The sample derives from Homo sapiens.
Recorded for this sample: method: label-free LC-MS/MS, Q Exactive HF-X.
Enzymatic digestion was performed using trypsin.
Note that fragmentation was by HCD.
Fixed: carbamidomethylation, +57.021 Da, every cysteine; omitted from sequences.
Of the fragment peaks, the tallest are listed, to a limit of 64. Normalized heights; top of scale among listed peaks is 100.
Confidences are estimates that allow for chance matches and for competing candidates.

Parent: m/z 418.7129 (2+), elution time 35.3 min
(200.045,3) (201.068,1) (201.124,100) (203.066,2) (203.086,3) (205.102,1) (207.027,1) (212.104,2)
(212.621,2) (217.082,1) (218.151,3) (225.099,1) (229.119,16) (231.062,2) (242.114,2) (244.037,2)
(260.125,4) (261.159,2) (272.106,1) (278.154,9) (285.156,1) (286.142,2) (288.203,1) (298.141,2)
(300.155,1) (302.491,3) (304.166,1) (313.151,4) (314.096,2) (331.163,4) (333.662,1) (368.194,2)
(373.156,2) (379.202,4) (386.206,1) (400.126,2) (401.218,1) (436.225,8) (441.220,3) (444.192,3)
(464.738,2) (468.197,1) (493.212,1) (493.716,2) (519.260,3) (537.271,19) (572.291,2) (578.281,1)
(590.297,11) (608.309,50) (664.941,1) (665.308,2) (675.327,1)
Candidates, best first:
#1 DLATGTMK (99%)
Mods: none | Molecular formula: C34H61N9O13S | Theoretical neutral mass: 835.4110 Da | Explained intensity: 75% | Bonds covered: 5 of 7 | Specificity: one end was not made by the enzyme | Order taken from the database: D1-L2, M7-K8
Fragment assignments: 201.124 [a(2)+] | 229.119 [b(2)+] | 242.114 [int TGT-H2O] | 260.125 [int TGT] | 278.154 [y(2)+] | 300.155 [b(3)+] | 331.163 [int ATGT] | 379.202 [y(3)+] | 436.225 [y(4)+] | 519.260 [y(5)-H2O+] | 537.271 [y(5)+] | 590.297 [y(6)-H2O+] | 608.309 [y(6)+]